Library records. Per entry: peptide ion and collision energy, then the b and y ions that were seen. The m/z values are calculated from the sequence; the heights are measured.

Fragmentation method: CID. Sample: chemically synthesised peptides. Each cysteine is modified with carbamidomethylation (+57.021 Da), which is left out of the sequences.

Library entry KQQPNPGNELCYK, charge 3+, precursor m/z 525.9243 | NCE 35
193.1133	1	b3^2+
257.1608	5	b2
292.1490	1	y4^2+
298.6612	16	b5^2+
310.1761	9	y2
347.1876	9	b6^2+
356.6703	4	y5^2+
375.6983	37	b7^2+
385.2194	24	b3
413.6918	7	y6^2+
432.7198	17	b8^2+
442.2025	11	y7^2+
470.2068	20	y3
482.2722	27	b4
490.7289	100	y8^2+
497.2411	54	b9^2+
553.7831	12	b10^2+
583.2908	29	y4
596.2768	85	y10^2+
596.3151	85	b5
633.7984	9	b11^2+
660.3061	19	y11^2+
693.3679	11	b6
712.3334	16	y5
715.3301	19	b12^2+
724.3354	3	y12^2+
750.3893	5	b7
826.3763	27	y6
864.4323	3	b8
883.3978	6	y7
980.4506	14	y8

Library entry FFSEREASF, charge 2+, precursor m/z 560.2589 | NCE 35
166.0863	8	y1
253.1183	21	y2
295.1441	27	b2
305.1532	1	y5^2+
324.1554	1	y3
334.1635	1	b5^2+
382.1761	4	b3
398.6848	1	b6^2+
413.1905	2	y7^2+
434.2034	2	b7^2+
453.1980	2	y4
477.7194	20	b8^2+
486.7247	4	y8^2+
511.2187	2	b4
609.2991	7	y5
667.3198	5	b5
738.3417	6	y6
796.3624	5	b6
825.3737	100	y7
867.3995	38	b7
954.4316	27	b8
972.4421	5	y8

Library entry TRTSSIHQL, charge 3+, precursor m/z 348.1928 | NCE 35
132.1019	7	y1
180.1055	2	b3^2+
199.1133	1	y3^2+
223.6215	13	b4^2+
255.6554	8	y4^2+
258.1561	32	b2
260.1605	3	y2
267.1375	21	b5^2+
299.1714	31	y5^2+
323.6796	7	b6^2+
359.2037	7	b3
392.2090	6	b7^2+
393.2112	7	y7^2+
397.2194	35	y3
446.2358	22	b4
456.2383	100	b8^2+
471.2618	4	y8^2+
510.3035	41	y4
533.2678	14	b5
597.3355	20	y5
646.3519	1	b6
684.3675	1	y6
783.4108	1	b7
785.4152	1	y7

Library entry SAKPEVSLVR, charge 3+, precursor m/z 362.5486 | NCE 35
137.5973	1	y2^2+
144.0893	1	b3^2+
159.0764	11	b2
175.1190	5	y1
192.6157	1	b4^2+
194.1394	8	y3^2+
237.6554	54	y4^2+
257.1370	6	b5^2+
274.1874	66	y2
287.1714	11	b3
287.1896	11	y5^2+
306.6712	33	b6^2+
350.1872	23	b7^2+
384.2242	6	b4
387.2714	48	y3
400.2372	2	y7^2+
406.7292	4	b8^2+
456.2635	8	b9^2+
474.3035	100	y4
499.8033	9	y9^2+
513.2667	53	b5
573.3719	4	y5
612.3351	37	b6
699.3672	8	b7
702.4145	1	y6
799.4672	1	y7
812.4512	1	b8

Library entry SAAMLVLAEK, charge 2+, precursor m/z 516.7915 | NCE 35
147.1128	1	y1
159.0764	16	b2
230.1135	32	b3
276.1554	11	y2
280.1761	1	y5^2+
336.7182	1	y6^2+
347.1925	47	y3
361.1540	27	b4
402.2384	3	y7^2+
437.7570	31	y8^2+
460.2766	48	y4
473.2755	2	y9^2+
474.2381	45	b5
559.3450	86	y5
573.3065	34	b6
672.4291	97	y6
686.3906	34	b7
757.4277	15	b8
803.4695	55	y7
874.5067	100	y8
886.4703	13	b9
945.5438	1	y9

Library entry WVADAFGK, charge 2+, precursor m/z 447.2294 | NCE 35
147.1128	1	y1
204.1343	3	y2
269.1370	3	y5^2+
286.1550	33	b2
304.6556	1	y6^2+
351.2027	2	y3
354.1898	1	y7^2+
357.1921	2	b3
422.2398	2	y4
472.2191	2	b4
537.2667	5	y5
543.2562	1	b5
608.3038	100	y6
690.3246	1	b6
707.3723	6	y7
747.3461	1	b7

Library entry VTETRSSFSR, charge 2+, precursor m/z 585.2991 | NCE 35
175.1190	4	y1
201.1234	2	b2
262.1510	2	y2
292.1454	2	y5^2+
294.1610	5	b5^2+
330.1660	1	b3
370.1959	2	y6^2+
409.2194	4	y3
420.7198	100	y7^2+
431.2137	2	b4
454.7273	1	b8^2+
485.2411	5	y8^2+
496.2514	6	y4
498.2433	2	b9^2+
535.7649	8	y9^2+
583.2834	1	y5
587.3148	1	b5
674.3468	1	b6
739.3846	1	y6
761.3788	3	b7
840.4323	1	y7
908.4472	7	b8
969.4749	1	y8
995.4792	12	b9
1070.5225	1	y9

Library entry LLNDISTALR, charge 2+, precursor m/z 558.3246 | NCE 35
175.1190	3	y1
227.1754	22	b2
274.1635	1	y5^2+
288.2030	8	y2
341.2183	6	b3
359.2401	8	y3
388.2191	1	y7^2+
445.2405	14	y8^2+
456.2453	26	b4
460.2878	18	y4
501.7826	9	y9^2+
547.3198	87	y5
569.3293	17	b5
656.3614	6	b6
660.4039	25	y6
757.4091	2	b7
775.4308	22	y7
828.4462	3	b8
889.4738	100	y8
941.5302	4	b9
1002.5579	3	y9

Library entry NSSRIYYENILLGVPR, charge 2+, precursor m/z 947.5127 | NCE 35
272.1717	5	y2
289.1143	1	b3
371.2401	3	y3
428.2616	28	y4
441.2820	1	y8^2+
445.2154	17	b4
507.2380	2	b8^2+
541.3456	28	y5
558.2994	7	b5
564.2595	11	b9^2+
587.3350	1	y10^2+
620.8015	17	b10^2+
654.4297	28	y6
668.8666	4	y11^2+
677.3435	7	b11^2+
721.3628	12	b6
725.4086	4	y12^2+
733.8856	2	b12^2+
762.3963	5	b13^2+
767.5138	14	y7
803.4592	17	y13^2+
846.9752	36	y14^2+
860.4568	4	b15^2+
881.5567	100	y8
884.4261	17	b7
890.4912	18	y15^2+
1010.5993	35	y9
1013.4687	56	b8
1127.5116	18	b9
1173.6626	64	y10
1240.5957	21	b10
1336.7260	81	y11
1353.6797	16	b11
1449.8101	56	y12
1466.7638	13	b12
1523.7853	13	b13
1605.9111	6	y13
1622.8536	44	b14
1692.9431	1	y14
1719.9065	7	b15

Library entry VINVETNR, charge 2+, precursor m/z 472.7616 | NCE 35
175.1190	1	y1
213.1598	24	b2
260.1297	1	y4^2+
289.1619	3	y2
327.2027	16	b3
366.6854	8	y6^2+
390.2096	12	y3
423.2274	4	y7^2+
426.2711	17	b4
519.2521	42	y4
555.3137	6	b5
618.3206	20	y5
656.3614	2	b6
732.3635	100	y6
770.4043	1	b7
845.4476	2	y7

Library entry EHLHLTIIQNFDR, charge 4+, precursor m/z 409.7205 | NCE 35
134.0580	1	b2^2+
173.0888	1	b4^3+
175.1190	10	y1
219.1108	6	y3^2+
244.4660	2	b6^3+
259.1295	1	b4^2+
267.1088	2	b2
276.1323	7	y4^2+
282.1607	1	b7^3+
290.1459	54	y2
315.6715	1	b5^2+
319.8554	10	b8^3+
340.1616	3	y5^2+
362.5416	100	b9^3+
366.1954	3	b6^2+
380.1928	1	b3
396.7036	18	y6^2+
419.5630	1	y10^3+
422.7374	40	b7^2+
437.2143	29	y3
449.5787	43	b11^3+
453.2456	1	y7^2+
457.2578	2	y11^3+
479.2794	48	b8^2+
487.9210	24	b12^3+
502.9440	1	y12^3+
503.7694	1	y8^2+
517.2518	1	b4
543.3087	41	b9^2+
551.2573	47	y4
560.3115	1	y9^2+
600.3302	70	b10^2+
628.8409	1	y10^2+
630.3358	1	b5
679.3158	1	y5
685.3830	1	y11^2+
731.3779	1	b12^2+
731.3835	1	b6
844.4676	2	b7
957.5516	1	b8
1085.6102	1	b9

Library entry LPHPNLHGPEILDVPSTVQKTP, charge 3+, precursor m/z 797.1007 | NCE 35
237.1396	1	y4^2+
280.1530	1	b5^2+
345.2133	2	y3
348.2030	1	b3
429.2400	2	y8^2+
433.7352	1	b8^2+
445.2558	1	b4
473.2718	2	y4
478.7742	1	y9^2+
482.2616	1	b9^2+
536.2877	1	y10^2+
546.7829	5	b10^2+
559.2987	1	b5
572.3402	1	y5
592.8297	1	y11^2+
603.3250	14	b11^2+
649.3718	1	y12^2+
659.8669	25	b12^2+
672.3828	1	b6
673.3879	3	y6
713.8930	1	y13^2+
717.3804	35	b13^2+
762.4194	3	y14^2+
766.9146	100	b14^2+
809.4417	2	b7
815.4410	3	b15^2+
857.4727	33	y8
859.4596	21	y16^2+
866.4631	1	b8
909.4809	5	b17^2+
916.0016	1	y17^2+
956.5411	11	y9
959.0151	18	b18^2+
973.0231	1	y18^2+
1021.5495	6	y19^2+
1023.0444	40	b19^2+
1071.5681	9	y10
1087.0918	34	b20^2+
1090.0790	3	y20^2+
1092.5585	1	b10
1137.6157	37	b21^2+
1138.6053	23	y21^2+
1184.6521	3	y11
1205.6426	1	b11
1297.7362	1	y12
1318.7267	1	b12
1433.7535	1	b13
1532.8220	2	b14
1917.0228	1	b18